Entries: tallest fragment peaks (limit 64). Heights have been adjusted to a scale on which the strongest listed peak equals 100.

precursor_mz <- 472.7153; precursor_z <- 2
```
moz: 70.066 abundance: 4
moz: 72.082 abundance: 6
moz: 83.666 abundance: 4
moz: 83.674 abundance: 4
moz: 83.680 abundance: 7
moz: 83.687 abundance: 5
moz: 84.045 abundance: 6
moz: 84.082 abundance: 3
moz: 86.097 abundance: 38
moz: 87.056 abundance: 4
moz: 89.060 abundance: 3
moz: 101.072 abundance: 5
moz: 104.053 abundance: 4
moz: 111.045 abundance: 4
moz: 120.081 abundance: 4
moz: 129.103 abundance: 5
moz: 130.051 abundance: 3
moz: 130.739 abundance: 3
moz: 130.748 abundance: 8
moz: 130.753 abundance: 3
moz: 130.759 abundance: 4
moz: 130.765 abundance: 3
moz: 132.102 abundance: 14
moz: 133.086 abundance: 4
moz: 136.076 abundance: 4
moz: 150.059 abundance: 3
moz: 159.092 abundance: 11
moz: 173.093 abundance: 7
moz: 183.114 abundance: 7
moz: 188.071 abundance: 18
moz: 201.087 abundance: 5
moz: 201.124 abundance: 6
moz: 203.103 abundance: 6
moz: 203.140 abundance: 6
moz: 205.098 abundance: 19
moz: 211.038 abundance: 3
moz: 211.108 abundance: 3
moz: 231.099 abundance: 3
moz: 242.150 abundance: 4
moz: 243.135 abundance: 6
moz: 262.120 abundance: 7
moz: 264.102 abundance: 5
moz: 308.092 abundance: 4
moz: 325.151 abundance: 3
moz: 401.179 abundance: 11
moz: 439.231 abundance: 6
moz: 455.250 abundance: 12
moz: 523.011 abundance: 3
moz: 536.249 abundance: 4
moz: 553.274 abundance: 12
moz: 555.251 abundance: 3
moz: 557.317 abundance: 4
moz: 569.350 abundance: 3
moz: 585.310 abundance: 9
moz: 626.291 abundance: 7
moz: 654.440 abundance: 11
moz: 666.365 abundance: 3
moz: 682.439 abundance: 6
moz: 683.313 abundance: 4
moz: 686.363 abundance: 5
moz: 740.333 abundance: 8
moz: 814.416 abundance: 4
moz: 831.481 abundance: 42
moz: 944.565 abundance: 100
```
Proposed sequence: REDPGAGGW 90%
Molecular formula: C40H57N13O14
Monoisotopic mass: 943.4148 Da
Error: +1.3 ppm
Bond coverage: 5 of 8
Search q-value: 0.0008
Species: Homo sapiens
Observed mass: 943.416 Da
Residues whose order the peaks leave open: R1-D3, P4-G5
What each peak is:
y1	205.098
b3	401.179
immonium W	159.092
b8	740.333
y2	262.120
b6	626.291
immonium E-H2O	84.045
immonium P	70.066
b7	683.313
b5	555.251

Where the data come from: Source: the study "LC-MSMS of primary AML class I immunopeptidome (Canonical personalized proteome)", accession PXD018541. organism=Homo sapiens. Sample details: material: xenograft tumor from NSG mouse; clinical group: acute myeloid leukemia; extract: MHC class I peptides. Enzyme field: none; sample not digested. Spectra from Q Exactive HF.